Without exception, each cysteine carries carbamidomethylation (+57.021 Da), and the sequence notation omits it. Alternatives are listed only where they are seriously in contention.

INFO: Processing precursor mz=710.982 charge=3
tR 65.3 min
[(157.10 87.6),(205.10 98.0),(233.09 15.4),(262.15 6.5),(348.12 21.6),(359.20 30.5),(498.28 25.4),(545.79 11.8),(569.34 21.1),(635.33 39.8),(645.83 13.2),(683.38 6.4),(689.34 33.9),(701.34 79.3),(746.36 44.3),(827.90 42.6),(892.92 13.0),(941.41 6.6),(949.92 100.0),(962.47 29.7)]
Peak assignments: 205.10 a2; 233.09 b2; 262.15 y2; 348.12 b3; 498.28 y4; 635.33 y5; 645.83 y11 2+; 689.34 y12 2+; 746.36 y13 2+; 827.90 y14 2+; 941.41 y16-NH3 2+; 949.92 y16 2+
Suggested sequence: TMDEYNSFSGQHVHHVSR - very high, 99%
Mods: none; Theoretical neutral mass: 2129.9337 Da; Intensity explained: 62%; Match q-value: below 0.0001; Taxon: Pseudomonas putida; Order taken from the database: T1-M2, F8-V13, H15-V16, S17-R18

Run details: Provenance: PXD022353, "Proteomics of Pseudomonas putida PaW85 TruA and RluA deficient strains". The sample under study is from Pseudomonas putida KT2440. Experimental condition: strain: PaW85 (KT2440 isogenic); material: whole cells; genotype: truA deletion; medium: M9 glucose + casamino acids; time: mid-log phase. Digest: trypsin. Mass spectrometer used: LTQ Orbitrap XL.